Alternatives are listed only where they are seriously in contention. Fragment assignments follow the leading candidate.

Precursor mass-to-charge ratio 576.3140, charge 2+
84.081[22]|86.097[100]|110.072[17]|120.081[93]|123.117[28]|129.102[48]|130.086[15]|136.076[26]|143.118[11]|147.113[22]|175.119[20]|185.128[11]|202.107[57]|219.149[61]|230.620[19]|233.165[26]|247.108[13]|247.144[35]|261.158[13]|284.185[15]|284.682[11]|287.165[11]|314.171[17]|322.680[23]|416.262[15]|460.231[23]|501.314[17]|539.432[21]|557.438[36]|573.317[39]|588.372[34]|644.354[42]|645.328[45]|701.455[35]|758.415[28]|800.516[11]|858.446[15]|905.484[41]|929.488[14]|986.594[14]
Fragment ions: 175.119 -> y1 +R; 416.262 -> y3 +QL; 645.328 -> y5 +ND; 758.415 -> y6 +I; 905.484 -> y7 +F; 247.144 -> b2 +VF; 219.149 -> a2; 86.097 -> immonium L/I; 120.081 -> immonium F
Top candidate: VFFINDQLR
Assignment confidence: 0.99
Modified residues: none; Chemical formula: C54H82N14O14; Error: -0.0 ppm; Source protein: Pleckstrin homology domain-containing family A member 7 (Plekha7, Q3UIL6); Protein positions: 24-32; Species: Mus musculus; Order taken from the database: V1-F2, N5-D6, Q7-L8

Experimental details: Sample: Mus musculus. The sample: strain: C57BL/6; material: jejunum enterocytes. Digestion protease: trypsin. The fragmentation method was HCD.